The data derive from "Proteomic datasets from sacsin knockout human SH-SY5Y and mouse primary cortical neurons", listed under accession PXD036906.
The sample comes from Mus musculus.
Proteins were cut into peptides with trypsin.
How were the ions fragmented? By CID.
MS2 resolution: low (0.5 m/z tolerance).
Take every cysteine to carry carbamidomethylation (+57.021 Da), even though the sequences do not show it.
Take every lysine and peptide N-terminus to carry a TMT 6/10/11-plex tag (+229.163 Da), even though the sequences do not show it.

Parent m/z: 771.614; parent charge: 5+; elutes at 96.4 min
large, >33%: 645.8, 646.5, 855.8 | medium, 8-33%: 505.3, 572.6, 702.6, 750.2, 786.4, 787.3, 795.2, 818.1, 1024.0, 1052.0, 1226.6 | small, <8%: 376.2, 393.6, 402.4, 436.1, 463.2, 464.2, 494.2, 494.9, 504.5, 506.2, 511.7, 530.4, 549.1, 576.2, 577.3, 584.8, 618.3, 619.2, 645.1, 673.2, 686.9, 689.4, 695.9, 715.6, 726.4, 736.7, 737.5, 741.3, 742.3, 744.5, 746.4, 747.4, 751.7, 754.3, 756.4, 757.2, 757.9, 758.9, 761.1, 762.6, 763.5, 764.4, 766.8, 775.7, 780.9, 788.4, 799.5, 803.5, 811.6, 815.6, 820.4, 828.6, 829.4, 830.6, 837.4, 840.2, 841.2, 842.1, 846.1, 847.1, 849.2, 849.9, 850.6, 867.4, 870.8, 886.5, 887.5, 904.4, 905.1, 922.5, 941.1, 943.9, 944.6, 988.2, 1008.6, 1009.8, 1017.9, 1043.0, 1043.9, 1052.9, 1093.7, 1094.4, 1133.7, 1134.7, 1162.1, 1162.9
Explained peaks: y1 376.2, y2 463.2, y3 576.2, y5 786.4, y6²⁺ 572.6, y7²⁺ 645.8, y8²⁺ 702.6, y10²⁺ 795.2, b13²⁺ 886.5, b15²⁺ 1008.6, b16²⁺ 1052.0, b18²⁺ 1162.1, b19²⁺ 1226.6, y2 M+1 464.2, y3 M+1 577.3, y5 M+1 787.3
Match: YYAVNFPMRDGIDDESYGQIFKPIISK
Posterior probability: 0.99
Molecular formula: C170[13C]12H276N37[15N]3O49S
Theoretical neutral mass: 3853.0369 Da
Explained intensity: 29%
Bond coverage: 12 of 26
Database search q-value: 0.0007
Taxon: Mus musculus
Neutral mass: 3853.034 Da
Residues the ladder does not order: Y1-D13, D14-E15, P23-I24